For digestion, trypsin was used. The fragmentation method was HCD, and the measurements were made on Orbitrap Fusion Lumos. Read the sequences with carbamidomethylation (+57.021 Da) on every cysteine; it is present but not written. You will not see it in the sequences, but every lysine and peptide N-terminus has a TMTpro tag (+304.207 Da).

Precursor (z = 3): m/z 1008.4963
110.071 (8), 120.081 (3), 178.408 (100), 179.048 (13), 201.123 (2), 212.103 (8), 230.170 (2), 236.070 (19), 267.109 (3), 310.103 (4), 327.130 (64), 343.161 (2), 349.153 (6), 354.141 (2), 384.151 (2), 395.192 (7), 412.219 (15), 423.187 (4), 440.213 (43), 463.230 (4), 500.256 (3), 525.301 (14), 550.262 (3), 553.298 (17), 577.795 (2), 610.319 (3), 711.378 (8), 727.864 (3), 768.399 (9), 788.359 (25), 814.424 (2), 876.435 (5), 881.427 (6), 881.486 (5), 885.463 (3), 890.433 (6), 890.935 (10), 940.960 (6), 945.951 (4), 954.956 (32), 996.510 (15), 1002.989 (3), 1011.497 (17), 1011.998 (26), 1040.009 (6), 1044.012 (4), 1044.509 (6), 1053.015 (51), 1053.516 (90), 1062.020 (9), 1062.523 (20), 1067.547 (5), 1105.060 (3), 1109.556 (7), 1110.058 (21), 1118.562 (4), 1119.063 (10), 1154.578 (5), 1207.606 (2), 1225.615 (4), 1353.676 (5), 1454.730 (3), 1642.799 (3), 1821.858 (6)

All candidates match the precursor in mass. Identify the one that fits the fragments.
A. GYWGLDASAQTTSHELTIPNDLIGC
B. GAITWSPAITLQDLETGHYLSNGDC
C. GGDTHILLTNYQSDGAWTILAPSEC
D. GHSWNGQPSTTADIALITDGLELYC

GYWGLDASAQTTSHELTIPNDLIGC, labeled A. The counts of b and y ions that match are 20 for A, 1 for B, 4 for C and 1 for D.

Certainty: 99%
Peak labels: 110.071 = immonium H; 179.048 = y1; 212.103 = internal-PN; 236.070 = y2; 267.109 = internal-HE; 327.130 = internal-PND; 343.161 = internal-NDL; 349.153 = y3; 354.141 = internal-SHE; 440.213 = internal-IPND; 525.301 = b2; 553.298 = internal-PNDLI; 610.319 = internal-PNDLIG; 711.378 = b3; 768.399 = b4; 788.359 = y7; 881.427 = b14-H2O 2+; 881.486 = b5; 890.433 = b14 2+; 890.935 = y16-H2O 2+; 945.951 = b15-H2O 2+; 954.956 = b15 2+; 996.510 = b6; 1002.989 = b16-NH3 2+; 1011.497 = b16 2+; 1011.998 = b16 2+ iso1; 1053.015 = b17-H2O 2+; 1053.516 = b17-NH3 2+; 1062.020 = b17 2+; 1062.523 = b17 2+ iso1; 1067.547 = b7; 1109.556 = b18-H2O 2+; 1110.058 = b18-NH3 2+; 1118.562 = b18 2+; 1154.578 = b8; 1207.606 = b9-H2O; 1225.615 = b9; 1353.676 = b10; 1454.730 = b11; 1642.799 = b13